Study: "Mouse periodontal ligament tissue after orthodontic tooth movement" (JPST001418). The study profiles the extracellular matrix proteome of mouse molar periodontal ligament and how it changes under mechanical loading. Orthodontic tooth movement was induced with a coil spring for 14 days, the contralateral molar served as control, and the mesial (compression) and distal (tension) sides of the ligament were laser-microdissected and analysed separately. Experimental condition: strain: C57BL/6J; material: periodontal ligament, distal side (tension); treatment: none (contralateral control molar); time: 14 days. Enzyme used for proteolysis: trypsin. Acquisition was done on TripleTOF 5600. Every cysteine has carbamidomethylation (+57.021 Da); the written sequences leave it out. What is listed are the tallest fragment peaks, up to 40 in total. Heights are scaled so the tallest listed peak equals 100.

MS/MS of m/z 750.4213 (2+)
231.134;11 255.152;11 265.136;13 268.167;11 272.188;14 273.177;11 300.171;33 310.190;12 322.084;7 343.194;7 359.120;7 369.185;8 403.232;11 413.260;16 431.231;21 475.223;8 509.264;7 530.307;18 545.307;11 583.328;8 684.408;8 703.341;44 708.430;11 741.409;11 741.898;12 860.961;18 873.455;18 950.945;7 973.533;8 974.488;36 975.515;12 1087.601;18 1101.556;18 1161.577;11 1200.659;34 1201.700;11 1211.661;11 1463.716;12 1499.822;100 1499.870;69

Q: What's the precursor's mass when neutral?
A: 1498.828 Da, where the mass equals 2 times (m/z − 1.00728).

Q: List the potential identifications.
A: WLLLTGISAQQNR 0.99

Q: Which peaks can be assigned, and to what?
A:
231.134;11[?] 255.152;11[?] 265.136;13[?] 268.167;11[?] 272.188;14[?] 273.177;11[?] 300.171;33[b2+] 310.190;12[?] 322.084;7[?] 343.194;7[?] 359.120;7[?] 369.185;8[?] 403.232;11[?] 413.260;16[b3+] 431.231;21[?] 475.223;8[?] 509.264;7[?] 530.307;18[?] 545.307;11[?] 583.328;8[?] 684.408;8[b6+] 703.341;44[y6+] 708.430;11[?] 741.409;11[precursor-H2O++] 741.898;12[precursor-NH3++] 860.961;18[?] 873.455;18[y8+] 950.945;7[?] 973.533;8[?] 974.488;36[y9+] 975.515;12[?] 1087.601;18[y10+] 1101.556;18[?] 1161.577;11[?] 1200.659;34[y11+] 1201.700;11[?] 1211.661;11[b11+] 1463.716;12[?] 1499.822;100[?] 1499.870;69[?]